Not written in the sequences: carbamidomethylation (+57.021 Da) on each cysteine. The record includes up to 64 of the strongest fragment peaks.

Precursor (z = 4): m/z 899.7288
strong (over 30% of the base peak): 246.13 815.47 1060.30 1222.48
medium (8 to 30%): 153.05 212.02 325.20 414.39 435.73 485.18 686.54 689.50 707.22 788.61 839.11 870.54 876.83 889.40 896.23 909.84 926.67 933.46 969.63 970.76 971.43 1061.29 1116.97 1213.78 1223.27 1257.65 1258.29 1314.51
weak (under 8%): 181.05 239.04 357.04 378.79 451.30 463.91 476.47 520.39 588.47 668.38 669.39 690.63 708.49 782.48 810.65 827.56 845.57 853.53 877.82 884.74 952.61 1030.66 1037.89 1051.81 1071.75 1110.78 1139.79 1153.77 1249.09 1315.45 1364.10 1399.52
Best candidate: [Carbamyl]-HGFTSLLAVIAPNLPCKPNTLMFNKVTINDAR, 0.70; or something else, 0.30
Neutral mass: 3594.886 Da
What each peak is: 246.13 y2 +AR, 588.47 y5 +IND, 689.50 y6 +T, 788.61 y7 +V, 1030.66 y9 +NK, 1060.30 y18^2, 707.22 y18^3, 1116.97 y19^2 +L, 1222.48 y21^2 +PN, 815.47 y21^3, 1257.65 y22^2 +A, 839.11 y22^3, 1314.51 y23^2 +I, 876.83 y23^3, 1364.10 y24^2 +V, 909.84 y24^3, 1399.52 y25^2 +A, 933.46 y25^3, 181.05 b1 +[Carbamyl]-H, 686.54 b6, 870.54 b8 +LA, 435.73 b8^2, 969.63 b9 +V, 485.18 b9^2, 1153.77 b11 +IA, 668.38 b6-18, 153.05 a1, 690.63 y6 M+1, 970.76 b9 M+1

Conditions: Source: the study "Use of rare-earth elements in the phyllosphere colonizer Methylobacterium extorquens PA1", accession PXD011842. Sample species: Methylorubrum extorquens PA1. Experimental condition: strain: PA1; material: bacterial cells. Proteolysis was carried out with trypsin. Acquired on Orbitrap Fusion with HCD. Fragment m/z values are accurate only to about 0.5.